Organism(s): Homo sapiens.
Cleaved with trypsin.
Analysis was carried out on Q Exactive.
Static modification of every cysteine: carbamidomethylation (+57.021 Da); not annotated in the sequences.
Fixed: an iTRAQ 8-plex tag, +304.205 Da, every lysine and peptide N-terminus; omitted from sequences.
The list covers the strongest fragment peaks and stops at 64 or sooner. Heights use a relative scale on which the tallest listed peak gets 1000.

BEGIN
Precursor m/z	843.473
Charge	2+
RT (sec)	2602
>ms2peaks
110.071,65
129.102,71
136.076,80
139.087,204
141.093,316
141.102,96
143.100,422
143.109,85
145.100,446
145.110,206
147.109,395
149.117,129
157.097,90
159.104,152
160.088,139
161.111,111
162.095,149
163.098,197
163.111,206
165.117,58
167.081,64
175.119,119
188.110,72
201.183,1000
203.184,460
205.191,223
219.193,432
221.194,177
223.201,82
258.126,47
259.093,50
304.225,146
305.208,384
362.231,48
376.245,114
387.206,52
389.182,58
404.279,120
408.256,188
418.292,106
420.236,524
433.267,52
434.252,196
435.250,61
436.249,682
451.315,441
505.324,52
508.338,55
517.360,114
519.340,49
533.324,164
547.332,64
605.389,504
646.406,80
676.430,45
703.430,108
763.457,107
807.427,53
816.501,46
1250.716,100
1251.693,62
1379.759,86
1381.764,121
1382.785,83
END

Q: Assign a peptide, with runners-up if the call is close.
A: MPSFGVSAPGK [very strong]

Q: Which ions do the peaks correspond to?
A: tag ion = 305.21, a1 = 408.26, b1 = 436.25, y1 = 451.32, y2 = 508.34, y3 = 605.39, y4 = 676.43, y5 = 763.46, y10 = 1250.72

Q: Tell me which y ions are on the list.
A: y1, y2, y3, y4, y5 and y10.

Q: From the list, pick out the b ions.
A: b1.

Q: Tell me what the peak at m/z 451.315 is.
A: Identity of m/z 451.315: y1 - the last residue (K), charge 1+.

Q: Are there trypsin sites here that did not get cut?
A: No missed sites.